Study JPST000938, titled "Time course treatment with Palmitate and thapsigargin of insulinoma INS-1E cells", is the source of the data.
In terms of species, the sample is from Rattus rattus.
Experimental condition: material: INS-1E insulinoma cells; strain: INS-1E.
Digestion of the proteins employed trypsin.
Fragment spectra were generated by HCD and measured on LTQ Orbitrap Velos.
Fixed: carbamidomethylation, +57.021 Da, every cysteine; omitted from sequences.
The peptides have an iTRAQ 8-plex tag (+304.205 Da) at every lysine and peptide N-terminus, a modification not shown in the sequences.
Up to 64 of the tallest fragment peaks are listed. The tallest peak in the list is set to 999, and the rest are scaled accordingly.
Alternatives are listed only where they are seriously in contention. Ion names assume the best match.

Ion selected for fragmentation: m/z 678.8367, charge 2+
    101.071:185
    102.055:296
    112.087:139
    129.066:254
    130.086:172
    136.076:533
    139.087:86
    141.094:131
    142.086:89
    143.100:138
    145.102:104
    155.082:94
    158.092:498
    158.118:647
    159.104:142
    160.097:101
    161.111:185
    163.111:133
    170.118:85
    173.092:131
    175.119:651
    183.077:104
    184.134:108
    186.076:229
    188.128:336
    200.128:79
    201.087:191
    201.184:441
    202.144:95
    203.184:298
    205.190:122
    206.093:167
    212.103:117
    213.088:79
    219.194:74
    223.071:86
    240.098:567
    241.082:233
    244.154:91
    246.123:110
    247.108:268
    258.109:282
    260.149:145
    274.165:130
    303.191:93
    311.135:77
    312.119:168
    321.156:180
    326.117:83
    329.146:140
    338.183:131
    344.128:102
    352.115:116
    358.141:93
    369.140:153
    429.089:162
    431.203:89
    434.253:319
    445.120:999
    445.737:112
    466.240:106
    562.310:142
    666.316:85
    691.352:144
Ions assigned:
175.119  y1
136.076  Imm-Y
158.092  y1-NH3
434.253  b1
102.055  Imm-E
101.071  Imm-Q
321.156  y2-NH3
691.352  b3
562.310  b2
329.146  int QEA
112.087  Imm-R-NH3
338.183  y2
466.240  y3
666.316  y5
311.135  int QEA-H2O
Peptide: EQEAEQYR
P(correct): 0.99
Modified residues: only the fixed ones | Chemical formula: C50[13C]7H89N16[15N]O21 | Monoisotopic mass: 1355.6624 Da | Mass error: -2.6 ppm | Explained intensity: 29% | Backbone bonds with an ion: 6 of 7 | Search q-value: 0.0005